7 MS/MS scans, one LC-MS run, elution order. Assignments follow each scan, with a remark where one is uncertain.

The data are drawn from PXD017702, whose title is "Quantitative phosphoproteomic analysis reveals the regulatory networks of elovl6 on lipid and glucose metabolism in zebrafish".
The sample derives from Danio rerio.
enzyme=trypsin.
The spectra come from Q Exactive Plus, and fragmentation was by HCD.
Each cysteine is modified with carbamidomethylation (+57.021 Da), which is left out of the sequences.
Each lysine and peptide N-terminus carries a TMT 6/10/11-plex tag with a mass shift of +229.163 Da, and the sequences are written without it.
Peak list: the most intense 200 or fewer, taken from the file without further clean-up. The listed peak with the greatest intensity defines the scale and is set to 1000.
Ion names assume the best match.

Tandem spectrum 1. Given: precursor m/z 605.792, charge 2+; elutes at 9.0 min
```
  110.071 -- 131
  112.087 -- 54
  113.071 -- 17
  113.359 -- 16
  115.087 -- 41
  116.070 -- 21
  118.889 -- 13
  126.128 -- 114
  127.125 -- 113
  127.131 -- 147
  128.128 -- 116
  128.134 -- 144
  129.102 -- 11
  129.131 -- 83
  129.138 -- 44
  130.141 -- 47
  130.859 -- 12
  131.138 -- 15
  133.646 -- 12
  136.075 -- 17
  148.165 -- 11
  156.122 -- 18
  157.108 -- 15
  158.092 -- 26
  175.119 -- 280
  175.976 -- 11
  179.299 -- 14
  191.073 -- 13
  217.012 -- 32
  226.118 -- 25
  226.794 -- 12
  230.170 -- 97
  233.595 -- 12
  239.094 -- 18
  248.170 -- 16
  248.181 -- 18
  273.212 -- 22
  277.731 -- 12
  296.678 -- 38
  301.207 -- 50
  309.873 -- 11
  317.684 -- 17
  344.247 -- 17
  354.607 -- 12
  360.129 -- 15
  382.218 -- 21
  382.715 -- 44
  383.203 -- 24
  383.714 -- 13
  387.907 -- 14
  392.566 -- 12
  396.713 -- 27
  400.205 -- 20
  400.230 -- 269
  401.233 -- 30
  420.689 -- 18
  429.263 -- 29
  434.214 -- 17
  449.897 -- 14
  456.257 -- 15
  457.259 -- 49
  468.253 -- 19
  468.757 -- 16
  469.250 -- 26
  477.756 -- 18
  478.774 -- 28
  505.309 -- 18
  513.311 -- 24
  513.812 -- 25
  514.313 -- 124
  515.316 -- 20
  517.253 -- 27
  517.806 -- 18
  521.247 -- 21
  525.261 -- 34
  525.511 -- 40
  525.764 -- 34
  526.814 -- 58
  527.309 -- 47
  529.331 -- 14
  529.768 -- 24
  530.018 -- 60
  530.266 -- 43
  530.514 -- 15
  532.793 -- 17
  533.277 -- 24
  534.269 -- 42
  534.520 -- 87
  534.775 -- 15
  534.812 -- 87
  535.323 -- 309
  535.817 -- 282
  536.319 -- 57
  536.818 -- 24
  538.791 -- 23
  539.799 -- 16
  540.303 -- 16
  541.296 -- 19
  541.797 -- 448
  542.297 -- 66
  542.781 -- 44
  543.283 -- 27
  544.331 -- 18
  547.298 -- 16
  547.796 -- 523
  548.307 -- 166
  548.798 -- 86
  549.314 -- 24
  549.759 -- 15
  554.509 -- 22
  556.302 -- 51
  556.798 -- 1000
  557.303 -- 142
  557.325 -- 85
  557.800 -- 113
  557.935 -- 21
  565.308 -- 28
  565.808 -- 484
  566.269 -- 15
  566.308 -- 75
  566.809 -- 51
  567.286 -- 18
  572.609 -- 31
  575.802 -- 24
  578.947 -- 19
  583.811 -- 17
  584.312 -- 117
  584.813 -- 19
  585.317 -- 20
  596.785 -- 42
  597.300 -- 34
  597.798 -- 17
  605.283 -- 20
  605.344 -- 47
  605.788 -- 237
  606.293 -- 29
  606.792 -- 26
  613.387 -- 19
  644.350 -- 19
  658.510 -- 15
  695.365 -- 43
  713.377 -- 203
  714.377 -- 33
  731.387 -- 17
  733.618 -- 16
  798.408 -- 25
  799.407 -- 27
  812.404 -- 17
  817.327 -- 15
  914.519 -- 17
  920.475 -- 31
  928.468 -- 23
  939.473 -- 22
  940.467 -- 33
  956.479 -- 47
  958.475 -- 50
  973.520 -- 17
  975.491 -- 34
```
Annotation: y1 (175.119) | y3 (400.230) | b1 (301.207) | b2 (429.263) | b3 (557.325) | b4 (644.350) | y1-H2O (157.108) | y1-NH3 (158.092) | y3-H2O (382.218) | y3-NH3 (383.203) | y4-H3PO4 (469.250) | y7-H3PO4 (812.404) | b5-H3PO4 (713.377) | a1 (273.212) | a3 (529.331) | prec-H3PO4^2+ (556.798) | prec-H2O^2+ (596.785) | prec^2+ (605.788) | imm. R-NH3 (112.087) | intact tag (230.170) | tag reporter (126.128) | tag reporter (127.125) | tag reporter (127.131) | tag reporter (128.128) | tag reporter (128.134) | tag reporter (129.131) | tag reporter (129.138) | tag reporter (130.141) | tag reporter (131.138) | y3 isotope (401.233) | prec-H3PO4^2+ isotope (557.303) | prec-H3PO4^2+ 2nd isotope (557.800) | prec^2+ isotope (606.293) | prec^2+ 2nd isotope (606.792) | b5-H3PO4 isotope (714.377)
Match: AQQSS(+79.97)PQR 70%

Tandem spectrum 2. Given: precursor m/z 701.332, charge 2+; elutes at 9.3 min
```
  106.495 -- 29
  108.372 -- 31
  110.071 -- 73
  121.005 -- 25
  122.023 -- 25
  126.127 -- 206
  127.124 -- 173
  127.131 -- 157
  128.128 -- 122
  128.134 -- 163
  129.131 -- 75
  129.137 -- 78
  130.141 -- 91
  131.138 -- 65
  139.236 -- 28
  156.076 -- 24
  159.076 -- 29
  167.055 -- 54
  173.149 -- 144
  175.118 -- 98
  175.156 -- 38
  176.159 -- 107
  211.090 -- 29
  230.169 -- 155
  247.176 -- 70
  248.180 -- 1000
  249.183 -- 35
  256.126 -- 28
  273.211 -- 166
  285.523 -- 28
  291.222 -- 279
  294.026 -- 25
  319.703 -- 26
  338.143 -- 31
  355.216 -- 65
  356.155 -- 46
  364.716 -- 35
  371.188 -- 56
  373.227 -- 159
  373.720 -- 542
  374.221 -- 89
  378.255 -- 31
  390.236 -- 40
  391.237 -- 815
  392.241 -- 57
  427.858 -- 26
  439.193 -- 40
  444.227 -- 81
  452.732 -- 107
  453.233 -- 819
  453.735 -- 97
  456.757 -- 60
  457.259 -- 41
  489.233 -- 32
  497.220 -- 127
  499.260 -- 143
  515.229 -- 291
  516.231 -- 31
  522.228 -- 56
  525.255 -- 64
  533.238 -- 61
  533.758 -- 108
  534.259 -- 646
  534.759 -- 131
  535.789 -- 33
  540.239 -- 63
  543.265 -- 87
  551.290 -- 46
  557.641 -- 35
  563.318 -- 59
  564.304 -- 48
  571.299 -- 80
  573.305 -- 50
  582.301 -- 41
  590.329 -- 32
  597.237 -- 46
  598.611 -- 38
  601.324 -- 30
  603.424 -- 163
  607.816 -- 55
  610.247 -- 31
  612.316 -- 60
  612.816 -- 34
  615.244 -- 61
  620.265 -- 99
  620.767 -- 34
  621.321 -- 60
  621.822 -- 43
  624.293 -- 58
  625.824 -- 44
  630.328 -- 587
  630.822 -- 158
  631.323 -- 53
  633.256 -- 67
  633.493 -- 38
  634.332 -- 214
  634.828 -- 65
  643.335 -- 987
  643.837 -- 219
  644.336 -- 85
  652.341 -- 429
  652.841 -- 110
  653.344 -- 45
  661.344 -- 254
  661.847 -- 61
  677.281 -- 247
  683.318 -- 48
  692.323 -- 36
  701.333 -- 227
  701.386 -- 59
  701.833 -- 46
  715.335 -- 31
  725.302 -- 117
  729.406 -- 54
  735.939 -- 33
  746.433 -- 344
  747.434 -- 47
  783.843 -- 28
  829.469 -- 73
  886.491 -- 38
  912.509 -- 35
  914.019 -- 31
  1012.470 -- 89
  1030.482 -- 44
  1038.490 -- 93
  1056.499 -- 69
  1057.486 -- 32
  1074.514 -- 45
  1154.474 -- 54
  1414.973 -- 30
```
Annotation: none
Match: none found

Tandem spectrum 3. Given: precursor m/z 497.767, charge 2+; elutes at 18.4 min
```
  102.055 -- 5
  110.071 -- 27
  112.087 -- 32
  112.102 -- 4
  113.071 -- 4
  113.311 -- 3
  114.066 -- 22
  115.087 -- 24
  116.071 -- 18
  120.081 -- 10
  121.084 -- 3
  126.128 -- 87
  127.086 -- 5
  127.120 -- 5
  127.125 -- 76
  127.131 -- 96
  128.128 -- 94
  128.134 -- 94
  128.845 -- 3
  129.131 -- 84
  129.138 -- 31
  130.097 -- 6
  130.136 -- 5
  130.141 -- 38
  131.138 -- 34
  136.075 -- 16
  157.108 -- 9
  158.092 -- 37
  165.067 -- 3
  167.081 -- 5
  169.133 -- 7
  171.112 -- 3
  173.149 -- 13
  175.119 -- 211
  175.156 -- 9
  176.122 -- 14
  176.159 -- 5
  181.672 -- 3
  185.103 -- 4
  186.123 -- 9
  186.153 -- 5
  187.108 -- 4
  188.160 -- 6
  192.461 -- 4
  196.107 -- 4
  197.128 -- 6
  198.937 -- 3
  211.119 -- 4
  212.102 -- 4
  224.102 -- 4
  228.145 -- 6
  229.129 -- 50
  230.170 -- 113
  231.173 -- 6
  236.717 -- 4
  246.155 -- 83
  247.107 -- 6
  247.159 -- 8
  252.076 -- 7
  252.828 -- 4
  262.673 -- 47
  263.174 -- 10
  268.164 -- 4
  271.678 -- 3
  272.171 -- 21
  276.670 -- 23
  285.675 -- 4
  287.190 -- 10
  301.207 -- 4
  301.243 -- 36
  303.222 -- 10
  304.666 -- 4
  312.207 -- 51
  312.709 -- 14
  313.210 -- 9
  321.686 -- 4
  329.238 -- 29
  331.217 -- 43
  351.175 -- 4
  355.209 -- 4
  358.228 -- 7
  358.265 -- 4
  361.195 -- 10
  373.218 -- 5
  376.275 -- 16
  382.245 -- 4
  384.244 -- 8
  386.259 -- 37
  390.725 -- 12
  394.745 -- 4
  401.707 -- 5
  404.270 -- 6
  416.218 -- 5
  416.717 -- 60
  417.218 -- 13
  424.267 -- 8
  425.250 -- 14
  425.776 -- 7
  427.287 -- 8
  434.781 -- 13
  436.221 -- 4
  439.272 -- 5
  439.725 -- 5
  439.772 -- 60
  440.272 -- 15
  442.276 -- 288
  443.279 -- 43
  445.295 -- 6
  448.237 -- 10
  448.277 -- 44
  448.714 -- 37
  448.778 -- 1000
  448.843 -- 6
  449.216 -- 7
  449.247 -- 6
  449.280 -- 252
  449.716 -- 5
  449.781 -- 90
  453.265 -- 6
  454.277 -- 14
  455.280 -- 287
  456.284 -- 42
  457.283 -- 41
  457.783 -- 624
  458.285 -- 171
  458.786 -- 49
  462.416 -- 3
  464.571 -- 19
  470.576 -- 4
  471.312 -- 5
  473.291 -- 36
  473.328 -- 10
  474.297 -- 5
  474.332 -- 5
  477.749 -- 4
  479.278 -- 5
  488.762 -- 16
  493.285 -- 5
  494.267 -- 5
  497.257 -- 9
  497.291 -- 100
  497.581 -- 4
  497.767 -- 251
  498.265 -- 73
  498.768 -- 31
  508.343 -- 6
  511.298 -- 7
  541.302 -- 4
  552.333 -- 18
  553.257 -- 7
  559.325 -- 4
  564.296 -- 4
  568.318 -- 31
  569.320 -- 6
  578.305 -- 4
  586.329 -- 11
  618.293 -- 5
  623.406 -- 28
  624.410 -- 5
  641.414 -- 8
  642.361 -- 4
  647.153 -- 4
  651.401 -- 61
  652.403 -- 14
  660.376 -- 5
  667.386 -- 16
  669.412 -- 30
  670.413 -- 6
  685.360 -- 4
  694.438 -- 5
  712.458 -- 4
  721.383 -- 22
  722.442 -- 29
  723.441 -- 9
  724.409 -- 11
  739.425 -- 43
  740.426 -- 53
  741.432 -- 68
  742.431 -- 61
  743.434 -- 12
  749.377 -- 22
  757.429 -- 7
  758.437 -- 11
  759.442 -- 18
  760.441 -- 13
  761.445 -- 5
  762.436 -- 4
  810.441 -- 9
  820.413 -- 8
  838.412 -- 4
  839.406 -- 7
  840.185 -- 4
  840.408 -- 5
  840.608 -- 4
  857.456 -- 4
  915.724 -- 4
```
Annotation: y1 (175.119) | y2 (246.155) | y4 (442.276) | b1 (329.238) | b2 (386.259) | b3 (553.257) | b5 (749.377) | b6 (820.413) | y1-H2O (157.108) | y1-NH3 (158.092) | y2-H2O (228.145) | y2-NH3 (229.129) | y4-H2O (424.267) | y4-NH3 (425.250) | y5-H3PO4 (511.298) | y6-H3PO4 (568.318) | b3-H3PO4 (455.280) | b4-H3PO4 (552.333) | b5-H3PO4 (651.401) | b6-H3PO4 (722.442) | a1 (301.243) | a2 (358.265) | a5 (721.383) | prec-H3PO4^2+ (448.778) | prec-H2O^2+ (488.762) | prec^2+ (497.767) | int(PV-CO) (169.133) | int(VA) (171.112) | int(PV) (197.128) | int(PVA) (268.164) | imm. R-NH3 (112.087) | intact tag (230.170) | tag reporter (126.128) | tag reporter (127.120) | tag reporter (127.125) | tag reporter (127.131) | tag reporter (128.128) | tag reporter (128.134) | tag reporter (129.131) | tag reporter (129.138) | tag reporter (130.136) | tag reporter (130.141) | tag reporter (131.138) | y1 isotope (176.122) | intact tag isotope (231.173) | y2 isotope (247.159) | y4 isotope (443.279) | b3-H3PO4 isotope (456.284) | prec^2+ isotope (498.265) | prec^2+ 2nd isotope (498.768) | y6-H3PO4 isotope (569.320) | b5-H3PO4 isotope (652.403) | b6-H3PO4 isotope (723.441)
Match: VGS(+79.97)PVAR 95%

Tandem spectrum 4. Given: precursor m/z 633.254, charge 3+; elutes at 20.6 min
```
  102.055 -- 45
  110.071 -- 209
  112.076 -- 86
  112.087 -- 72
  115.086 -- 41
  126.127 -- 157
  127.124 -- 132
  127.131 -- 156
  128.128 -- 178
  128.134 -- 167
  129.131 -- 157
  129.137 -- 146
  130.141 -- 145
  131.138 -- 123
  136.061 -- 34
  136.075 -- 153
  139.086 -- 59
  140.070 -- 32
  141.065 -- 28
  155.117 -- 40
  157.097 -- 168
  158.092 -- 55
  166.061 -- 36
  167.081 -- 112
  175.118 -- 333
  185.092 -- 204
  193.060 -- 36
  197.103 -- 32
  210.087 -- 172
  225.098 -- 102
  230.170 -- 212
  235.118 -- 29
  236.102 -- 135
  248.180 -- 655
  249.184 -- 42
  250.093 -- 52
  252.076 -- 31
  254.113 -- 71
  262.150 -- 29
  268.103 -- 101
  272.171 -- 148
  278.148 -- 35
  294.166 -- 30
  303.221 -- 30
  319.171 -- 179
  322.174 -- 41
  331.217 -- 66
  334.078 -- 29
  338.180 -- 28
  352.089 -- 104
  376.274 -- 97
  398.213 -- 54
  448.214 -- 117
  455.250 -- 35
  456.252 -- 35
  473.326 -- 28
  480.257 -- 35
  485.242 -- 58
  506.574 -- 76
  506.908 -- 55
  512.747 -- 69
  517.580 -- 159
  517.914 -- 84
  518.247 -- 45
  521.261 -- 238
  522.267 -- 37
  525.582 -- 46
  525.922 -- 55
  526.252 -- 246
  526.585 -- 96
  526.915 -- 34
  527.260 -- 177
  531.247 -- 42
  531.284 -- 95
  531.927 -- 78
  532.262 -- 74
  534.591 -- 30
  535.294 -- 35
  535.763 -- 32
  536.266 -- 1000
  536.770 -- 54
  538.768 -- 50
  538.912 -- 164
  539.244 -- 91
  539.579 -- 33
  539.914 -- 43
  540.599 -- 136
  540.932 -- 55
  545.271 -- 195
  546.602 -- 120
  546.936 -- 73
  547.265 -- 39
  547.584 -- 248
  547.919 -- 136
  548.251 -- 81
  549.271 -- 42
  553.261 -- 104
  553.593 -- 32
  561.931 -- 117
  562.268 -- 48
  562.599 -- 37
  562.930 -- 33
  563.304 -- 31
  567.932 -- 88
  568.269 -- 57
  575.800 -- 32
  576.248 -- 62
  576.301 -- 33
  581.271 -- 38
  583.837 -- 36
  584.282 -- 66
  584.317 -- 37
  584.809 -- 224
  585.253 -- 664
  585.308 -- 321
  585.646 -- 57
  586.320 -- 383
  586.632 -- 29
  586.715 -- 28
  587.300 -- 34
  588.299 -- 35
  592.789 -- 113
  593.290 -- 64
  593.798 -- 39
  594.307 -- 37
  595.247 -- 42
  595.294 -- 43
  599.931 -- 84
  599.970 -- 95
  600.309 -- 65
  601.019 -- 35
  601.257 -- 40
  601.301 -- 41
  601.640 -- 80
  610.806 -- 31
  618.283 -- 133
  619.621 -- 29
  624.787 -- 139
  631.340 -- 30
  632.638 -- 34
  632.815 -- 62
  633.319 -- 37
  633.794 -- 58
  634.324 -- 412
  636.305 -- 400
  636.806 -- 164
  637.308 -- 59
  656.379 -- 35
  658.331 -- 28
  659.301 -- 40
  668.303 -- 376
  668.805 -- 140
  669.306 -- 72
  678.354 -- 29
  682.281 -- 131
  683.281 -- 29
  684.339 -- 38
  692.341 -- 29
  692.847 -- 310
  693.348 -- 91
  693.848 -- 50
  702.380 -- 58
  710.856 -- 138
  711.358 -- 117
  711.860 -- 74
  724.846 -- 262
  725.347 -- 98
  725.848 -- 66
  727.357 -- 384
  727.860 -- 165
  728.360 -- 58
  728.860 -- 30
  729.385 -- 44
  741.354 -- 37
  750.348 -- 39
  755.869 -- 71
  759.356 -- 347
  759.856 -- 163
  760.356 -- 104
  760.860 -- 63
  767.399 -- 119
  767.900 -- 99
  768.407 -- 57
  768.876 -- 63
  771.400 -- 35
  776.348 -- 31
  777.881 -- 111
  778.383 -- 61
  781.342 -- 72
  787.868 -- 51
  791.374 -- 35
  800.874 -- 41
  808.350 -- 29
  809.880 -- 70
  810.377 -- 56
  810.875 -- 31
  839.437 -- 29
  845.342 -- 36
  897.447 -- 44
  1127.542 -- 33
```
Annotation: y1 (175.118) | y2 (262.150) | y3 (319.171) | y4 (448.214) | y5 (595.247) | y6 (682.281) | y7 (845.342) | b1 (331.217) | y1-NH3 (158.092) | y5-CH4SO (531.247) | y6-CH4SO (618.283) | y7-CH4SO (781.342) | y11-H3PO4^2+ (601.257) | a1 (303.221) | imm. E (102.055) | imm. R-NH3 (112.087) | imm. Y (136.075) | intact tag (230.170) | tag reporter (126.127) | tag reporter (127.124) | tag reporter (127.131) | tag reporter (128.128) | tag reporter (128.134) | tag reporter (129.131) | tag reporter (129.137) | tag reporter (130.141) | tag reporter (131.138) | y6 isotope (683.281)
Match: TTS(+79.97)LS(+79.97)SSYSM(+15.99)EGSR 25%; or TTS(+79.97)LSS(+79.97)SYSM(+15.99)EGSR 15%; or TT(+79.97)SLS(+79.97)SSYSM(+15.99)EGSR 10%; or TTS(+79.97)LSSS(+79.97)YSM(+15.99)EGSR 10%

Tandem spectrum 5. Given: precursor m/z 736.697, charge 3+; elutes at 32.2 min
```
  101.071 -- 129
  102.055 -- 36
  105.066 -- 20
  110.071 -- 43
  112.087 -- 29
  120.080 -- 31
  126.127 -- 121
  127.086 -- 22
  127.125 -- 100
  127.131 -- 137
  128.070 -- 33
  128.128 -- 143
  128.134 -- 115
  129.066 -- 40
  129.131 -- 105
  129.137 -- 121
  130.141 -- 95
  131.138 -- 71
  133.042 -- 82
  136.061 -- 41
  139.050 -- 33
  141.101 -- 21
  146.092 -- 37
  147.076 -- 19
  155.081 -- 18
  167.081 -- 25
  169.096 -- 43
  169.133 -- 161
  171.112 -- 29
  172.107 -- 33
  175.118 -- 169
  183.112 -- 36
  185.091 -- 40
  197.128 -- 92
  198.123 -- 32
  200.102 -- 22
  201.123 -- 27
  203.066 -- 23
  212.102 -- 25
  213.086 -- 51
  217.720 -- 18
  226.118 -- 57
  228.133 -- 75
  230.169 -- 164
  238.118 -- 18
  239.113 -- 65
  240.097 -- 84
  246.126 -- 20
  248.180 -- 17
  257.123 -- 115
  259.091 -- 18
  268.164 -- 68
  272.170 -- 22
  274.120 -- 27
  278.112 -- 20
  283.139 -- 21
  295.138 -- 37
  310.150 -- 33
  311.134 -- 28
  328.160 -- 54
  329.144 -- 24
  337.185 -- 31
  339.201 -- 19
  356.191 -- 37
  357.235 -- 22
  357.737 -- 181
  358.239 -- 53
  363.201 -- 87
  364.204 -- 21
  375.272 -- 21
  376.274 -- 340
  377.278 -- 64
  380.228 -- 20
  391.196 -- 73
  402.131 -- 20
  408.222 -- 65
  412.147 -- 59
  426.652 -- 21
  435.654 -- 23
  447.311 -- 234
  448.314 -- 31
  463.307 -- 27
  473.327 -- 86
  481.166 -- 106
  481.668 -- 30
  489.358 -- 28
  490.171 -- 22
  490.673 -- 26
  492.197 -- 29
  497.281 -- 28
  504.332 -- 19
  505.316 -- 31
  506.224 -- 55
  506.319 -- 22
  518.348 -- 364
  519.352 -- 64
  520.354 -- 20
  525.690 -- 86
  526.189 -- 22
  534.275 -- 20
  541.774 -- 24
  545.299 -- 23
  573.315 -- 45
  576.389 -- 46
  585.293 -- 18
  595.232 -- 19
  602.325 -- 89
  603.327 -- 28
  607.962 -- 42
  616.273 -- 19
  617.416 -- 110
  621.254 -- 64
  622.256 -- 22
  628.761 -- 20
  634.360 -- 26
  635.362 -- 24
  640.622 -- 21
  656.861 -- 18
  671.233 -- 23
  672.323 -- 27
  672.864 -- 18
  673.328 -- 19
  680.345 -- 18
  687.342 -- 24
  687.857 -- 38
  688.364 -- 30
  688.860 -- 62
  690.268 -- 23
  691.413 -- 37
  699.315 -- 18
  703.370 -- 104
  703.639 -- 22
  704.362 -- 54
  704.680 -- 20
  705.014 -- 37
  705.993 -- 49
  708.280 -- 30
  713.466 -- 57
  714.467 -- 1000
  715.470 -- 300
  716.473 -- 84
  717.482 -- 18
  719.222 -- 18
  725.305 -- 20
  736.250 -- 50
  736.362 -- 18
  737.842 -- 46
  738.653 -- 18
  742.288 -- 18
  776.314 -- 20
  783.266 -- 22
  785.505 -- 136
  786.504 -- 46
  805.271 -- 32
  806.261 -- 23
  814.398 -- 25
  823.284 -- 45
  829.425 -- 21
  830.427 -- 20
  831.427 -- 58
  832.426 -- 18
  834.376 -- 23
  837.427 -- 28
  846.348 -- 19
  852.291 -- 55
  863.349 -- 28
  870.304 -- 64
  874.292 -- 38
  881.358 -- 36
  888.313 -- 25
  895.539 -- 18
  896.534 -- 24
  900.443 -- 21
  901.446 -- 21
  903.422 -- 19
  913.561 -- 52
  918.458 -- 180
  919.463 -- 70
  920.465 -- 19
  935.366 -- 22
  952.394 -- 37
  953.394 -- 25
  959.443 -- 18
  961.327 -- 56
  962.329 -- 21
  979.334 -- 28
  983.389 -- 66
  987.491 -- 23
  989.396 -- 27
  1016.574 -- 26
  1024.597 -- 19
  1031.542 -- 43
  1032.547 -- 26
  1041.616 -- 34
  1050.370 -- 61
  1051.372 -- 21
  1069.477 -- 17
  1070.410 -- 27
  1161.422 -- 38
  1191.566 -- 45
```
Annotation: none
Match: none found

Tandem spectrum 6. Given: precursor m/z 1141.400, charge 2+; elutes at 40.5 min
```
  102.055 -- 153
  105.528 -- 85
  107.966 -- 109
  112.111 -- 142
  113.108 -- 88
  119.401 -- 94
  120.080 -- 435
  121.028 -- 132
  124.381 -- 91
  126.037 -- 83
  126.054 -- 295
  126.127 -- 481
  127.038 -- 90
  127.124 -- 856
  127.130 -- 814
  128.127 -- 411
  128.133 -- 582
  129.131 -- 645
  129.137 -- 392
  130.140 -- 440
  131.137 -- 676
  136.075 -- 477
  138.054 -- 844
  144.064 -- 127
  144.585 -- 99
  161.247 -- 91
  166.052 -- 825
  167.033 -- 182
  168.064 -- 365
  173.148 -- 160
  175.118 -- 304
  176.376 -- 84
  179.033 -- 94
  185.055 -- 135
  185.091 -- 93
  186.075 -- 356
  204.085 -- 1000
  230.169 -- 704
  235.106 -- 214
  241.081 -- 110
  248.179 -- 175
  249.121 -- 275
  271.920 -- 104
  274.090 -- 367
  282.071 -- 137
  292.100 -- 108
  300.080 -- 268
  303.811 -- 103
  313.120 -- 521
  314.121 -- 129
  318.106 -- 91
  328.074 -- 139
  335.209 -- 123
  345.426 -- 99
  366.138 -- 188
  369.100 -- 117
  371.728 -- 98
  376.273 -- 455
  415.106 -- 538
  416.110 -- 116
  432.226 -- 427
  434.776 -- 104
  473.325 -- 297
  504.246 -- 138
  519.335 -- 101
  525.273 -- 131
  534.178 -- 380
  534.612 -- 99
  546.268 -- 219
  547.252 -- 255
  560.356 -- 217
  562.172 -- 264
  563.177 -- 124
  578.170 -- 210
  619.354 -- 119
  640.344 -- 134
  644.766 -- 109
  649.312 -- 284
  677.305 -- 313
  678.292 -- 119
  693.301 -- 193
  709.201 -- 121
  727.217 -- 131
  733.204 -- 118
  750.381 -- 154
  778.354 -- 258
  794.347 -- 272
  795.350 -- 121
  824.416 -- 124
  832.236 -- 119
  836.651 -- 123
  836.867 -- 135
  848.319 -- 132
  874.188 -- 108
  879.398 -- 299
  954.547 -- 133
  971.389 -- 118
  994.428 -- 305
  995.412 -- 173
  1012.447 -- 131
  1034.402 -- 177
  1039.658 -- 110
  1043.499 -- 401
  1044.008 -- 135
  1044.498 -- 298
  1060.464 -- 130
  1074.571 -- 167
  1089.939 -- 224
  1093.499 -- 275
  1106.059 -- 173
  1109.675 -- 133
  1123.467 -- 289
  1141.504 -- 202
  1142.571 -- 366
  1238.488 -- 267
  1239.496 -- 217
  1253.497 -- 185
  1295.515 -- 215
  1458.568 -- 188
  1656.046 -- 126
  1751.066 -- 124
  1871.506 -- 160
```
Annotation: y1 (166.052) | y2 (313.120) | b2 (432.226) | b3 (546.268) | b4 (677.305) | b5 (778.354) | b6 (879.398) | y2-CH4SO (249.121) | y6-H3PO4 (727.217) | a4 (649.312) | imm. E (102.055) | imm. F (120.080) | imm. Y (136.075) | intact tag (230.169) | tag reporter (126.127) | tag reporter (127.124) | tag reporter (127.130) | tag reporter (128.127) | tag reporter (128.133) | tag reporter (129.131) | tag reporter (129.137) | tag reporter (130.140) | tag reporter (131.137) | y2 isotope (314.121)
Match: SDNMTTNEDGYDS(+79.97)DDFM(+15.99) 95%

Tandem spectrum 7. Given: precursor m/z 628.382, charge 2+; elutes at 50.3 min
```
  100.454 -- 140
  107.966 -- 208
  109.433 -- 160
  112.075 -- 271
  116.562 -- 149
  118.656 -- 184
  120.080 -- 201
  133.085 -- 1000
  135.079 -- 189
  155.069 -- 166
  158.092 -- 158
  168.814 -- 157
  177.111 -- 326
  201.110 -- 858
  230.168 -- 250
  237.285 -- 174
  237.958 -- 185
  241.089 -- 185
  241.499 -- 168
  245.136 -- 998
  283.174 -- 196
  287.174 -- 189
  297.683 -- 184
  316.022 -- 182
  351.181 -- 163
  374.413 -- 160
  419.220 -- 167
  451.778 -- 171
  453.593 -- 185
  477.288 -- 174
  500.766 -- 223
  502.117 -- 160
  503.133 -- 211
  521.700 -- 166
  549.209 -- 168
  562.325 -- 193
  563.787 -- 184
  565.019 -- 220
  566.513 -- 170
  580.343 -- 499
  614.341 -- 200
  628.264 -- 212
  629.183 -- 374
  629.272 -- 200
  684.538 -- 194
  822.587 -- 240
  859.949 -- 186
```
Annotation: none
Match: not identified